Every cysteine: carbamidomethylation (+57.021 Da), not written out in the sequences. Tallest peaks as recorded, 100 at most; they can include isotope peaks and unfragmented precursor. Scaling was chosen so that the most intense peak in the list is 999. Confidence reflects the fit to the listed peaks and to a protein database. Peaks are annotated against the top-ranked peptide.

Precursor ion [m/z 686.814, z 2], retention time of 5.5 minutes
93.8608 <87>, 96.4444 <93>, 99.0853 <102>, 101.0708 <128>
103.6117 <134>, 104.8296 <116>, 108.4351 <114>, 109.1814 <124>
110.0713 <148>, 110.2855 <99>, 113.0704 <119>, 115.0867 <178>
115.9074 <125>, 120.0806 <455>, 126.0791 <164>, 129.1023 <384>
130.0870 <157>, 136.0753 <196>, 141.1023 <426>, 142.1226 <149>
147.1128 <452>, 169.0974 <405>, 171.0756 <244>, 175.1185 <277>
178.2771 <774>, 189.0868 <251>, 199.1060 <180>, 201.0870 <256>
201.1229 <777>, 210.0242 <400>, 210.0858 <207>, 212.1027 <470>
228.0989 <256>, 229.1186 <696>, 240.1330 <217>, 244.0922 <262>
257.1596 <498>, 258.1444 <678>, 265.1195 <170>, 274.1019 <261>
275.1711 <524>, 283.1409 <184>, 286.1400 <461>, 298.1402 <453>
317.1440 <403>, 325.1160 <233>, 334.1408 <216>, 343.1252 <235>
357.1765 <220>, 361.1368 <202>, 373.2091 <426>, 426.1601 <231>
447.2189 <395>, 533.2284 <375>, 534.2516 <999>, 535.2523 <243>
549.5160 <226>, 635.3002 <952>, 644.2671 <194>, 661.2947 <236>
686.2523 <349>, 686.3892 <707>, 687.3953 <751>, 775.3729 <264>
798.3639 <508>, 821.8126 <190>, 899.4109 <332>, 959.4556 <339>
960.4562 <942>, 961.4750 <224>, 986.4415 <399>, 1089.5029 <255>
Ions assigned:
- 101.07: immonium Q
- 129.10: y1-H2O
- 130.09: y1-NH3
- 136.08: immonium Y
- 147.11: y1
- 201.12: a2
- 229.12: b2
- 257.16: y2-H2O
- 258.14: a3
- 274.10: int DGT
- 275.17: y2
- 286.14: b3
- 361.14: int DGTS
- 447.22: y4
- 534.25: y5
- 535.25: y5 M+1
- 635.30: y6
- 798.36: y7
- 899.41: y8
- 986.44: y9
Peptide call: IDGTSTYTSGDQK
Estimated confidence: 99%
Could also be: none found
Mods: none; Explained intensity: 39%; Cleavages seen: 10 of 12; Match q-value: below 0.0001; Protein's organism: Homo sapiens; Peptide ends: one end was not made by the enzyme

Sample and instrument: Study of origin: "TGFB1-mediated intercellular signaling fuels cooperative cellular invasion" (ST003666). Organism(s): Homo sapiens. Conditioned media from leader and follower cultures; label-free LC-MS/MS proteomics on Orbitrap Fusion Lumos, searched against human UniProtKB/Swiss-Prot. The proteins were cleaved with trypsin. Mass spectrometer: Thermo Orbitrap Fusion Lumos Tribrid. Fragmentation method: HCD.